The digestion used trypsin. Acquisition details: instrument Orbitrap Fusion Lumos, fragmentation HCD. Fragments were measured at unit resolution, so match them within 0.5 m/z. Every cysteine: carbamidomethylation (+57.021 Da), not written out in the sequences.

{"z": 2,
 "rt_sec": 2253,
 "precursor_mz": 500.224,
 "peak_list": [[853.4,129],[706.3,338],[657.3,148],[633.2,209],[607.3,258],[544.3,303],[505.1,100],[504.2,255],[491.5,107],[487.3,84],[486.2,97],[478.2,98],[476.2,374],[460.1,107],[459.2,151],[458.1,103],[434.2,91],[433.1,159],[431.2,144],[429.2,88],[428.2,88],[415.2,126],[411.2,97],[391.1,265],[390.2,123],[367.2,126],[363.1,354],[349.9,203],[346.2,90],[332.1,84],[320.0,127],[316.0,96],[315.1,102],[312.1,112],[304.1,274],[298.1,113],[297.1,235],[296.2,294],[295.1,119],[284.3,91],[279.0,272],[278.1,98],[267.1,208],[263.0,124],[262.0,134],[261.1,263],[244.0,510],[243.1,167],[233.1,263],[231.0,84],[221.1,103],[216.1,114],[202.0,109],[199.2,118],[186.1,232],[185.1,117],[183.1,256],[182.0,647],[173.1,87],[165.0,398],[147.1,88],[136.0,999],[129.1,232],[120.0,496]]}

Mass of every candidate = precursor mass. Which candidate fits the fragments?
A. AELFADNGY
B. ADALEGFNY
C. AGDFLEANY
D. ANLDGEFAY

Result: C, AGDFLEANY. Tally of matched b and y ions: 1 for A, 2 for B, 8 for C and 2 for D.

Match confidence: high, 99%
Ion assignments: imm(F) 120.0, b2+ 129.1, imm(Y) 136.0, y1+ 182.0, a3+ 216.1, b3+ 244.0, y2-H2O+ 278.1, y2-NH3+ 279.0, y2+ 296.2, y3+ 367.2, b4+ 391.1, y4-H2O+ 478.2, b5-H2O+ 486.2, prec-H2O++ 491.5, b5+ 504.2, b5+ isotope 505.1, b6+ 633.2, y7-H2O+ 853.4